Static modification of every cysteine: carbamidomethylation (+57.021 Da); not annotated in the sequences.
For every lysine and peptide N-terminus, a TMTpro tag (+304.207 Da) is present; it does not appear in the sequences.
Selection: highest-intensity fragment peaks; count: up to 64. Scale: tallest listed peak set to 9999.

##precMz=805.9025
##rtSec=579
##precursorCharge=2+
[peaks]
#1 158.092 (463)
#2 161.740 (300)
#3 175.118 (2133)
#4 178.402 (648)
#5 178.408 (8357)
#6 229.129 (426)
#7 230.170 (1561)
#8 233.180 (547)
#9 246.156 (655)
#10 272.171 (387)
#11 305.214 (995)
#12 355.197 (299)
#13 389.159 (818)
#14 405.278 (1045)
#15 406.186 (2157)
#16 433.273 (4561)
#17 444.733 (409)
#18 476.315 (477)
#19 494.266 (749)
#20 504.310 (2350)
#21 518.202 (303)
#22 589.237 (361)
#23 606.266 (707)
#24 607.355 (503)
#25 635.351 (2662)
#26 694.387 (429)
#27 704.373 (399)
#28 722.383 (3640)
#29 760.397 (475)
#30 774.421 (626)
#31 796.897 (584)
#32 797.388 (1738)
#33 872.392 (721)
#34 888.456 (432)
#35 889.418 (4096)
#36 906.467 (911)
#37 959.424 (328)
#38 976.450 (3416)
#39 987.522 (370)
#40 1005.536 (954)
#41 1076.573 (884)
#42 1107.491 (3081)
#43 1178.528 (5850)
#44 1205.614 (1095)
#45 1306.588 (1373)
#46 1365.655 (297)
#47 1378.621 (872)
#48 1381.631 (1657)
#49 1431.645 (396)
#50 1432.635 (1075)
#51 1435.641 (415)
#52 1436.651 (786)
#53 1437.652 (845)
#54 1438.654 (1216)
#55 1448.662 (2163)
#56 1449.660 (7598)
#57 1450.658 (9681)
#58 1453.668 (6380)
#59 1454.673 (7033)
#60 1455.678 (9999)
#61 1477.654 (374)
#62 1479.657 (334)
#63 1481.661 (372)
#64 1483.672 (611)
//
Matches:
1. QAMSPSVAECAR (confident)
Elemental formula: C59[13C]7H112N18[15N]2O22S2
Mass error: +1.7 ppm
Backbone bonds with an ion: 10 of 11
Source protein: E3 ubiquitin-protein ligase MYCBP2 (MYCBP2, O75592)
Protein positions: 3021-3032
Neutral mass: 1609.790 Da
Stretches of unproven order: P5-S6
Marked peaks:
y11	1178.528
b1	433.273
y8	889.418
b4	722.383
y9	976.450
y10	1107.491
b3	635.351
b2	504.310
y3	406.186
y1	175.118
precursor-NH3²⁺	797.388
b9	1205.614
a1	405.278
whole tag	305.214
b7	1005.536
b6	906.467
b8	1076.573
y3-NH3	389.159
y8-NH3	872.392
y5	606.266
y2	246.156
precursor-H2O²⁺	796.897
a3	607.355
a2	476.315
y1-NH3	158.092
b6-H2O	888.456
a4	694.387
y2-NH3	229.129
b4-H2O	704.373
b7-H2O	987.522
y5-NH3	589.237
y9-NH3	959.424
y4-NH3	518.202
PSVA internal	355.197
b10	1365.655

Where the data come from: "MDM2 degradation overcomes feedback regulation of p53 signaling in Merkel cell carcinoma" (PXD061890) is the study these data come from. Sample source (organism): Homo sapiens. Proteolytic enzyme: trypsin. Run on Orbitrap Fusion Lumos, fragmented with HCD.